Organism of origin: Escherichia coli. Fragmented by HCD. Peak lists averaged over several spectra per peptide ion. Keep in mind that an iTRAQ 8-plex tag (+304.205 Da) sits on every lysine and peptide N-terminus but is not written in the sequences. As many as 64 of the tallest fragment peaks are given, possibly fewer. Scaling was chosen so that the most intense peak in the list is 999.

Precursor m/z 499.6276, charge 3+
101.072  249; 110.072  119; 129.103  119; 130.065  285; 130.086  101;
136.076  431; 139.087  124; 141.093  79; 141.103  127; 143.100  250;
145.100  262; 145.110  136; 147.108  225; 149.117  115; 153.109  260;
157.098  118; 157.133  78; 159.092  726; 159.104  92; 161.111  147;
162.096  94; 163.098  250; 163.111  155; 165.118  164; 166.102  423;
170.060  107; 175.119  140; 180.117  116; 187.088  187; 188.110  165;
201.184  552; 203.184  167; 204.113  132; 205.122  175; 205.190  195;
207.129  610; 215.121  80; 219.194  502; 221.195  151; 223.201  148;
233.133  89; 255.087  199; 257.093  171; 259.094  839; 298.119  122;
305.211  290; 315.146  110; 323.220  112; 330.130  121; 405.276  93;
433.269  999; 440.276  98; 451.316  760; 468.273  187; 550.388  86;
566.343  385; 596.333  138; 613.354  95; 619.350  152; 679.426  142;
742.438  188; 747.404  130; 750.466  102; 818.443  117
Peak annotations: 451.316 y1 +K | 566.343 y2 +D | 679.426 y3 +I | 750.466 y4 +A | 433.269 b1 +Q | 619.350 b2 +W | 747.404 b3 +Q | 818.443 b4 +A | 405.276 a1 | 101.072 immonium Q | 159.092 immonium W | 305.211 cleaved tag
Match: QWQAIDK
Certainty: near certain, 99%
Modifications: only the fixed ones
Protein: Sulfite reductase [NADPH] hemoprotein beta-component (cysI, P17846)
Location: 95-101
Organism: Escherichia coli
Residues whose order the peaks leave open: none